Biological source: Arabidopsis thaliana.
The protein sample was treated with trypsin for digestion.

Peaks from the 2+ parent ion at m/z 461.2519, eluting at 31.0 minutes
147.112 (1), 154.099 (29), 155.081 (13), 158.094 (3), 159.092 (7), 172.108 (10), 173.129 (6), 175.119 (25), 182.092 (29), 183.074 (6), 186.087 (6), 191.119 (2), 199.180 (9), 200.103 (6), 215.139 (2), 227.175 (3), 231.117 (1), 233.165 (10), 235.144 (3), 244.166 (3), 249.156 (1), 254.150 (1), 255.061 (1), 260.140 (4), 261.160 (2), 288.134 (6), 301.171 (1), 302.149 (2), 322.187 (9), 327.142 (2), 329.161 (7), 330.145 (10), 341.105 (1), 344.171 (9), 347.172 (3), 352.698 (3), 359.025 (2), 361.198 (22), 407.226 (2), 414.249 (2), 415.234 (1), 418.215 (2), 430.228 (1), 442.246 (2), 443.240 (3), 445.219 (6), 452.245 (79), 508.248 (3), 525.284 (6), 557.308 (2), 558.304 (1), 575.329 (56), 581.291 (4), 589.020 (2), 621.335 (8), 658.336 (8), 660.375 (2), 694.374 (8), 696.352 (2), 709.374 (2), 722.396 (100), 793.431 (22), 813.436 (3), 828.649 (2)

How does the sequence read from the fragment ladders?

The 2+ precursor at m/z 461.2519 corresponds to a neutral mass of 920.489 Da.

In the y series, reading runs from the C-terminus and begins at water plus a proton (19.018):
y1 175.119: +156.101 = R
y2 361.198: +186.079 = W
y4 575.329: +214.131 = a gap, perhaps L/I + T
y5 722.396: +147.067 = F
y6 793.431: +71.035 = A
Beyond the last y ion, up to the whole peptide (MH+): 128.07 = Q

b-ion ladder, read starting at the N-terminus, from a single proton (1.007):
b2 200.103: +199.096 = a gap, perhaps A + Q
b3 347.172: +147.069 = F

Sequence with mass gaps: QAF[214.131]WR.

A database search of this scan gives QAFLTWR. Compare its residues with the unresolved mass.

LT accounts for the 214.131 gap (calc. 214.132).
The whole peptide comes to 920.487 Da, against 920.489 measured.

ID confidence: very strong, 98%
Peaks accounted for: {"158.094": "y(1)-NH3+", "159.092": "imm(W)", "172.108": "a(2)+", "175.119": "y(1)+", "182.092": "b(2)-H2O+", "183.074": "b(2)-NH3+", "200.103": "b(2)+", "215.139": "int LT", "233.165": "int FL-CO", "260.140": "int TW-CO", "261.160": "int FL", "288.134": "int TW", "329.161": "b(3)-H2O+", "330.145": "b(3)-NH3+", "344.171": "y(2)-NH3+", "347.172": "b(3)+", "352.698": "y(5)-H2O++", "361.198": "y(2)+", "442.246": "b(4)-H2O+", "445.219": "y(3)-NH3+", "452.245": "precursor-H2O++", "558.304": "y(4)-NH3+", "575.329": "y(4)+", "722.396": "y(5)+", "793.431": "y(6)+"}